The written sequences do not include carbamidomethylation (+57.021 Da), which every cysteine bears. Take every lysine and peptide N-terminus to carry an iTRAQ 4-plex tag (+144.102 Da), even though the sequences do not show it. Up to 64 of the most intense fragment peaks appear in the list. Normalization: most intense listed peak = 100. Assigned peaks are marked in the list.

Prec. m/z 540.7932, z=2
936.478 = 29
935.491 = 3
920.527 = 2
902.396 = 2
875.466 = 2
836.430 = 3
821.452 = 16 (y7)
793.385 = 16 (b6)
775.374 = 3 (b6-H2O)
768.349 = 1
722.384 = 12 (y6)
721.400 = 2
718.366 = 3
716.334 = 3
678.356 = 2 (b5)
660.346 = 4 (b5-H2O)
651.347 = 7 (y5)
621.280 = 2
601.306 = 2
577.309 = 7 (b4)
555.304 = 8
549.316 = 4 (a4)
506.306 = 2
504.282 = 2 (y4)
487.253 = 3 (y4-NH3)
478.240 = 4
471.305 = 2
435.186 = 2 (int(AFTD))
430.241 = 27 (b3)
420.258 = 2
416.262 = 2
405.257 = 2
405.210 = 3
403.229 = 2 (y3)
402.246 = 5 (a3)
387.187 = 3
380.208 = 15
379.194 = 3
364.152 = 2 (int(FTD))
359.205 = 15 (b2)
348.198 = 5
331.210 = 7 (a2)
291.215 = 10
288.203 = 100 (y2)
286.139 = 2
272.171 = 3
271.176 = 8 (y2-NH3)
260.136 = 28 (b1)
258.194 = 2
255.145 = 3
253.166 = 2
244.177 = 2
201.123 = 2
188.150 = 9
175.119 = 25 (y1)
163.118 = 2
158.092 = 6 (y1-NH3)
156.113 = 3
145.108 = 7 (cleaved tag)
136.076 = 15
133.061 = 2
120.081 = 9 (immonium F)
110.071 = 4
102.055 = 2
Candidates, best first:
1. DVAFTDLR (99%)
Chemical formula: C45[13C]3H77N12[15N]O15
Monoisotopic mass: 1079.5733 Da
Protein: Testis-specific gene 10 protein (Tsga10, Q6NY15)
Residues: 106-113
Species: Mus musculus
Precursor neutral mass: 1079.572 Da
Order not fixed by the main ion series: none

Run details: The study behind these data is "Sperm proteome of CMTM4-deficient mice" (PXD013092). Origin (species): Mus musculus. Recorded for this sample: material: sperm; itraq mix: Cmtm4 knockout and wild type. Digest: trypsin. These spectra were measured on Q Exactive.